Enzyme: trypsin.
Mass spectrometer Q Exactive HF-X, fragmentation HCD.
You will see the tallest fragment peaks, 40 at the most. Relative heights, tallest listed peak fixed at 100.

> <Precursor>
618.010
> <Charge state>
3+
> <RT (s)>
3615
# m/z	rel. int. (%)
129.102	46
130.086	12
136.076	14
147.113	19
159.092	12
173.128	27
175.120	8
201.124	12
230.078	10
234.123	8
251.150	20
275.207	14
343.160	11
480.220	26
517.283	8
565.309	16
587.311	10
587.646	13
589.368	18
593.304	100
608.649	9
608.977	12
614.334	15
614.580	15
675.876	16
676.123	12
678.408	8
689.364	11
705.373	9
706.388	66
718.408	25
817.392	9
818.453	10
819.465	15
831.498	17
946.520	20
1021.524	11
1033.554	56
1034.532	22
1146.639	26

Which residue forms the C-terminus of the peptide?
Lysine, K.

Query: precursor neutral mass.
Applying (m/z − 1.00728) × 3 yields 1851.008 Da.

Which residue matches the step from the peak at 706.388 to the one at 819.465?
The gap amounts to 113.077; the matching residue is leucine or isoleucine (L/I) at residue mass 113.084.

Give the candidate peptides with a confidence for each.
LHDNLIISDLENTVKK (99%)

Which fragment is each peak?
y1-H2O 129.102
y1-NH3 130.086
y1 147.113
int IS-CO 173.128
int IS 201.124
int DN 230.078
b2 251.150
y2 275.207
int DNL 343.160
b4 480.220
y9++ 517.283
y10-NH3++ 565.309
y5 589.368
b5 593.304
b6 706.388
y6 718.408
b7 819.465
y7 831.498
y8 946.520
b9 1021.524
y9 1033.554
y10 1146.639